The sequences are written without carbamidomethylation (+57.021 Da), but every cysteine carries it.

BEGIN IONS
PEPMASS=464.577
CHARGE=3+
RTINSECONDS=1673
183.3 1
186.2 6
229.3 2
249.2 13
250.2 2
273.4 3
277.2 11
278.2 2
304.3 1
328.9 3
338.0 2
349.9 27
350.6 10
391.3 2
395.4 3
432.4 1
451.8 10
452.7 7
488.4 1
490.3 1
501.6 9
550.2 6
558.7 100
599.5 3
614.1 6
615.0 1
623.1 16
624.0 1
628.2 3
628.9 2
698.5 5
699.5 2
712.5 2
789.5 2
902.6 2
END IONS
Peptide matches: {"FENVLDEIKER": "99%"}
Explained intensity: 70% | Cleavages seen: 6 of 10 | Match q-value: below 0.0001 | Residues the ladder does not order: D6-E7, I8-R11
Annotated peaks: {"y4++": 273.4, "y6": 789.5, "y6++": 395.4, "y7": 902.6, "y7++": 451.8, "y8++": 501.6, "y9++": 558.7, "y10++": 623.1, "b2": 277.2, "b3": 391.3, "y10-H2O++": 614.1, "b6-H2O++": 350.6, "a2": 249.2}

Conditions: Organism: Eubacterium limosum. The protein sample was treated with trypsin for digestion. The instrument in this experiment was Orbitrap Fusion. Low-resolution MS/MS; allow 0.5 m/z on fragment masses.